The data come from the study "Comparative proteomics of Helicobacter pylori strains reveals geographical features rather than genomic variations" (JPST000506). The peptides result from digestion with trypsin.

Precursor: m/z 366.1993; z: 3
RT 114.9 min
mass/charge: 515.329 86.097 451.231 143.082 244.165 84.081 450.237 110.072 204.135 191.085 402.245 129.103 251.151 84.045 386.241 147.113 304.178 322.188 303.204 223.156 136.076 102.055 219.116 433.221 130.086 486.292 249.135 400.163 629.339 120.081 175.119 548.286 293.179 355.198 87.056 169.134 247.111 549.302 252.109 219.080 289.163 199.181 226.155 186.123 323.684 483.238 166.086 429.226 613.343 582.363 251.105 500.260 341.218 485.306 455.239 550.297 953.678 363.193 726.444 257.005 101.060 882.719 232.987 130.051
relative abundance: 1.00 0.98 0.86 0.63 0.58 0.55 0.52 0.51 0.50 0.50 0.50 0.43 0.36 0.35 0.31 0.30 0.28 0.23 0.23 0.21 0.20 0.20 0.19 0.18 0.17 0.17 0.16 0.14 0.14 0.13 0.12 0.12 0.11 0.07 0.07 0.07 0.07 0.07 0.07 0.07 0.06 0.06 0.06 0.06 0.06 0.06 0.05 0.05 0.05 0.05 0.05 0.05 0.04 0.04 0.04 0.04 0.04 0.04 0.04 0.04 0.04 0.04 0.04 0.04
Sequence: HLAEPVM(ox)VGK 99%
Monoisotopic mass: 1095.5747 Da | Precursor mass error: +1.3 ppm | Cleavages seen: 8 of 9 | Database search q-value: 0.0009 | Protein: Bifunctional DNA-directed RNA polymerase subunit beta-beta' (rpoBC, O25806) | Residues: 298-307 | Residues whose order the peaks leave open: H1-L2
Peaks accounted for: 84.045 = immonium E-H2O, 84.081 = immonium K-NH3, 86.097 = immonium L/I, 102.055 = immonium E, 110.072 = immonium H, 129.103 = y1-H2O, 130.086 = y1-NH3, 147.113 = y1, 186.123 = y2-H2O, 204.135 = y2, 219.116 = internal VM(ox)-CO, 223.156 = a2, 247.111 = internal VM(ox), 251.151 = b2, 303.204 = y3, 304.178 = b3-H2O, 322.188 = b3, 323.684 = y6(2+), 386.241 = y4-CH4SO, 433.221 = b4-H2O, 450.237 = y4, 451.231 = b4, 485.306 = y5-CH4SO, 548.286 = b5, 549.302 = y5, 582.363 = y6-CH4SO, 629.339 = b6-H2O
Further peaks fit a co-eluting peptide: KHYAILEPK, 3+, precursor 366.88. Ions: 244.165 = y2, 429.226 = b3, 486.292 = y4, 500.260 = b4, 613.343 = b5